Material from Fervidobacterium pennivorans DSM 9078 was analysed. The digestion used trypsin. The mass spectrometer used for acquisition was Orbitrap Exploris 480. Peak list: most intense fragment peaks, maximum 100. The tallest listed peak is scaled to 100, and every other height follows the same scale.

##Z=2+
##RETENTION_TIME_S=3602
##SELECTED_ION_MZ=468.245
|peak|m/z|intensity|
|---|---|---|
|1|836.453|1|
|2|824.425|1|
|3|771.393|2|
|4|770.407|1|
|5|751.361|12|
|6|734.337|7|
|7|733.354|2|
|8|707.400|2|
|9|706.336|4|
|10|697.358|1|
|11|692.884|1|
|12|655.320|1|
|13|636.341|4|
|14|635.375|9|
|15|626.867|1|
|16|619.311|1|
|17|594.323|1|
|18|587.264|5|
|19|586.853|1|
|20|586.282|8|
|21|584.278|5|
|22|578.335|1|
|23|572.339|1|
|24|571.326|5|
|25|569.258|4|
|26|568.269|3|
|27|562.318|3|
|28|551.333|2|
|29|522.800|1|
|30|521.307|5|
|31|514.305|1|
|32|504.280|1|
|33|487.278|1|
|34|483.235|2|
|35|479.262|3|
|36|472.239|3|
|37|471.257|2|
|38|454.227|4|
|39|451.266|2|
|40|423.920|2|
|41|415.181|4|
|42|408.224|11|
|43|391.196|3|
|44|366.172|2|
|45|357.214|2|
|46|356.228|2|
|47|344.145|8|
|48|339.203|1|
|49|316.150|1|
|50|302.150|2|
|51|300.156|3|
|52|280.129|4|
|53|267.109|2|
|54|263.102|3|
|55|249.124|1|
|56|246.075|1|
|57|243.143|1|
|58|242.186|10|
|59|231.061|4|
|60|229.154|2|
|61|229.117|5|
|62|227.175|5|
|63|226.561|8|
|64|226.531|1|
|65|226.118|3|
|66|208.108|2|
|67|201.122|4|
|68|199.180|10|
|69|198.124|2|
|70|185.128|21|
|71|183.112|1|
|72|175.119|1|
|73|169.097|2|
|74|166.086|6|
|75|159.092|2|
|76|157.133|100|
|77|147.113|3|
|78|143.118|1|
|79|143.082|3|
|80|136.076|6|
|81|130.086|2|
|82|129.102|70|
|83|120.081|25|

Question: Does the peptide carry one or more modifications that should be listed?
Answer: No reportable modification.

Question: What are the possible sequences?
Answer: ALDDLKNF
Match confidence: firm, 99%
Not ruled out: none

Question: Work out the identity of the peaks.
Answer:
120.08	imm. F
157.13	a_2
166.09	y_1
185.13	b_2
201.12	internal LD-CO
229.12	internal LD
231.06	internal DD
242.19	internal LK
243.14	internal KN
263.10	y_2-NH3
280.13	y_2
300.16	b_3
344.15	internal LDD
356.23	internal LKN
357.21	internal DLK
391.20	y_3-NH3
408.22	y_3
415.18	b_4
471.26	internal DLKN
472.24	internal DDLK
504.28	y_4-NH3
521.31	y_4
619.31	y_5-NH3
636.34	y_5
733.35	y_6-H2O
734.34	y_6-NH3
751.36	y_6
770.41	b_7

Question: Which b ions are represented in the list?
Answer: b2, b3, b4 and b7.